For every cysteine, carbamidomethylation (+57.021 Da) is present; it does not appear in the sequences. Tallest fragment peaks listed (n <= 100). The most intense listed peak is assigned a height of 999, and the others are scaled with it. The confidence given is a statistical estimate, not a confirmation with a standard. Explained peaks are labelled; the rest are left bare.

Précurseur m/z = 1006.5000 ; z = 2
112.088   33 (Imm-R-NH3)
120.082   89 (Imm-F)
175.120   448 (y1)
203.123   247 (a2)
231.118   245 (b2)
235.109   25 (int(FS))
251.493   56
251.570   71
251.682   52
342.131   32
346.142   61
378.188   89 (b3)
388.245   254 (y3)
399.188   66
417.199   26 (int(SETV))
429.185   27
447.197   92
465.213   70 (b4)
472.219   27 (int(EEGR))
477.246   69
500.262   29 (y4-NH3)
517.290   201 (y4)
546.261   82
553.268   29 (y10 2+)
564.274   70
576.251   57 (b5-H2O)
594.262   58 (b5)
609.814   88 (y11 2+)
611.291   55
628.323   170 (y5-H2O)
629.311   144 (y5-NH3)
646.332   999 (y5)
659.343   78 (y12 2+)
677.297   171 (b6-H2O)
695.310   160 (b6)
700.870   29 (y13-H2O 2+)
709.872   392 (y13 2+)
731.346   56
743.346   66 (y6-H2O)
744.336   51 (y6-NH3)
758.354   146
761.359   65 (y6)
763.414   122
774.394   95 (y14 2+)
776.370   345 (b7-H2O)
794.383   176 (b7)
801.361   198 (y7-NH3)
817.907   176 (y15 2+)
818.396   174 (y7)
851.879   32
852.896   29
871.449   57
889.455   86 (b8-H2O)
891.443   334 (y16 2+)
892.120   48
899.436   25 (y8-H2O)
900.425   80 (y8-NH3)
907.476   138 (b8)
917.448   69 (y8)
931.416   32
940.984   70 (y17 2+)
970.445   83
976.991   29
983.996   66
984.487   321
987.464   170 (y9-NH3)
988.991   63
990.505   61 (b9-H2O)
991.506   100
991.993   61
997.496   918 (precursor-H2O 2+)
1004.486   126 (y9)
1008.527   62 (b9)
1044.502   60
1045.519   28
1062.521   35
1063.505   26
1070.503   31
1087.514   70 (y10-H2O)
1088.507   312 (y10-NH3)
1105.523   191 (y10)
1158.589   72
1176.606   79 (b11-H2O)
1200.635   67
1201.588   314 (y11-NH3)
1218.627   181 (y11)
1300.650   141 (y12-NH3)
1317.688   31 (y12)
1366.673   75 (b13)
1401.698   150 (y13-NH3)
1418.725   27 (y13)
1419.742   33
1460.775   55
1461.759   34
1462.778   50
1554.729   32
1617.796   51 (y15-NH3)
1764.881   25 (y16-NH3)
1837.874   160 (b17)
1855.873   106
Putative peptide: MVFSETVITSVGDEEGRR [99%]
Chemical formula: C84H138N24O31S; Calculated mass: 2010.9681 Da; Precursor mass error: +8.6 ppm; Bond coverage: 16 of 17; Neutral mass: 2010.985 Da; Order not shown by the fragments: G16-R17

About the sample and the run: The sample was obtained from Homo sapiens. Fragmented by HCD.